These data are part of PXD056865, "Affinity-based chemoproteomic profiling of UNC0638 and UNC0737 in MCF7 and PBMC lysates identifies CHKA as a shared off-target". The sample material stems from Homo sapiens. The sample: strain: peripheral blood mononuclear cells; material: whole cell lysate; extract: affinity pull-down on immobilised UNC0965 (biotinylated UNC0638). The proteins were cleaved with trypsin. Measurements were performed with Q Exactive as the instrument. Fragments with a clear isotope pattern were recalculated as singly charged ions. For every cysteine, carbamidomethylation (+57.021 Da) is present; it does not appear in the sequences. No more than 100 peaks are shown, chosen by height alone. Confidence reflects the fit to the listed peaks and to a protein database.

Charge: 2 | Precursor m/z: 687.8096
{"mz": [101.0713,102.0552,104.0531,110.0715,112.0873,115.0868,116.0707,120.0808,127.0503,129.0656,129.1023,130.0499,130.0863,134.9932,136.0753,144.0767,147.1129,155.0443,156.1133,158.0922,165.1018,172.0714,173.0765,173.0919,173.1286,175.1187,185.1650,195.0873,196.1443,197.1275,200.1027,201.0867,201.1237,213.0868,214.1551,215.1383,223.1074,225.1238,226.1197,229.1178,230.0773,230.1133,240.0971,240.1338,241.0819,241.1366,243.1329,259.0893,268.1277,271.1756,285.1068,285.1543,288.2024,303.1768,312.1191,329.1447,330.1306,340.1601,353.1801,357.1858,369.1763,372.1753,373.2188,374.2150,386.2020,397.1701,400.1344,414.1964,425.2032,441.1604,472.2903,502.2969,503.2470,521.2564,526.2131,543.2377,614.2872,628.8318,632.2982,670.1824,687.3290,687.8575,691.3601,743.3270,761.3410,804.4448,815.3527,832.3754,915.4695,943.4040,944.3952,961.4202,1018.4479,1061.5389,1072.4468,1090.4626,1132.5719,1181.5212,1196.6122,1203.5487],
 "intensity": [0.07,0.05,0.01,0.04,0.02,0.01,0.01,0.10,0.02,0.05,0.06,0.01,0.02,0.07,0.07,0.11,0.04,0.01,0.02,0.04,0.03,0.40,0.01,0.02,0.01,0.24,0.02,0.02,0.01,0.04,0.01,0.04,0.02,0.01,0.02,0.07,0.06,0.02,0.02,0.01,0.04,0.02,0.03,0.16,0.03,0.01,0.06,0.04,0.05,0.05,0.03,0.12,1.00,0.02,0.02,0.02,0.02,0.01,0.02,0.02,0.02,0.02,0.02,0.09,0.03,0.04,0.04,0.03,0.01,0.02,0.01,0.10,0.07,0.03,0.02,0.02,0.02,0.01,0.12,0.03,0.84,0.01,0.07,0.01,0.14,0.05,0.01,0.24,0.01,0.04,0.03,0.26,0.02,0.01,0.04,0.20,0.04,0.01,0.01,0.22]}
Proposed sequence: (carb)-QLEEAEEEAQR
P(correct): 0.90
Modifications: carbamylation on the N-terminus
Molecular formula: C54H87N17O25
Calculated mass: 1373.6059 Da
Precursor error: -0.9 ppm
Intensity explained: 45%
Cleavages seen: 9 of 10
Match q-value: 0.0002
Precursor neutral mass: 1373.605 Da
Order not fixed by the main ion series: none
Ion assignments:
- 172.07: b1+
- 961.42: y8+
- 175.12: y1+
- 832.38: y7+
- 1203.55: y10+
- 1090.46: y9+
- 761.34: y6+
- 632.30: y5+
- 285.15: b2+
- 144.08: a1+
- 374.22: y3+
- 101.07: imm Q
- 215.14: LE-CO internal
- 243.13: LE internal
- 268.13: b2-NH3+
- 102.06: imm E
- 201.09: EA internal
- 158.09: y1-NH3+
- 943.40: y8-H2O+
- 1072.45: b9+
- 397.17: b3-NH3+
- 414.20: b3+
- 944.40: y8-NH3+
- 386.20: a3+
- 303.18: y2+
- 372.18: y6-H2O++
- 330.13: EEA internal
- 173.09: EA-CO internal
- 112.09: imm R-NH3
- 329.14: EAQ internal
- 225.12: LE-H2O internal
- 526.21: b4-NH3+
- 543.24: b4+
- 312.12: EEA-H2O internal
- 357.19: y3-NH3+
- 743.33: b6+
- 173.08: b1+ isotope
- 815.35: y7-NH3+
- 200.10: AQ internal